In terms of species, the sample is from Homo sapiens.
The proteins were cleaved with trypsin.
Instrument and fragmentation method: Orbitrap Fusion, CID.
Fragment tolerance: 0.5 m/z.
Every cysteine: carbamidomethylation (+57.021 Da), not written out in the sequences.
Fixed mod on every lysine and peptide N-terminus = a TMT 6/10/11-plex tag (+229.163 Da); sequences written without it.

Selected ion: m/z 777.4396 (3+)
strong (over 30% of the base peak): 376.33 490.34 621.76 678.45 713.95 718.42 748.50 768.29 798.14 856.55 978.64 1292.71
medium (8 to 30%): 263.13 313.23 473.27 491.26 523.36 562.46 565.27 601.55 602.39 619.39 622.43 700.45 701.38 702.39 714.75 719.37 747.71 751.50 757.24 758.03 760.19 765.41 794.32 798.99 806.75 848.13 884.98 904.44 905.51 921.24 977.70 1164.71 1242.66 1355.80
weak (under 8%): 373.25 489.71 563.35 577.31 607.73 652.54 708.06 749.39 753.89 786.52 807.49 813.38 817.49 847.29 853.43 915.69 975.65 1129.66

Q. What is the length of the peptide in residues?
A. The peptide has 17 residues.

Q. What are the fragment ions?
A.
376.33 → y1
473.27 → y2-NH3
490.34 → y2
491.26 → y2+i
565.27 → b8^2
601.55 → y9^2
602.39 → y3-NH3
619.39 → y3
621.76 → b9^2
678.45 → b10^2
700.45 → y4-H2O
701.38 → y4-NH3
713.95 → b11^2
718.42 → y4
719.37 → y4+i
748.50 → b12-H2O^2
786.52 → b5
798.14 → b13-H2O^2
817.49 → y5
856.55 → b14^2
904.44 → y6
905.51 → y6+i
921.24 → b15^2
975.65 → y7
1129.66 → b8
1242.66 → b9
1355.80 → b10

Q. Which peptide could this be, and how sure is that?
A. TMPNILDDIIASVVENK - high

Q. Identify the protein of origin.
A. Probable JmjC domain-containing histone demethylation protein 2C (JMJD1C, Q15652), residues 2104 to 2120.

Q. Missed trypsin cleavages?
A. No missed cleavages.

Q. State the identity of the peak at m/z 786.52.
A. That peak, m/z 786.52, is b5: the first 5 residues (TMPNI), charge 1+.

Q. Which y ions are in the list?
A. y1, y2, y3, y4, y5, y6, y7 and y9.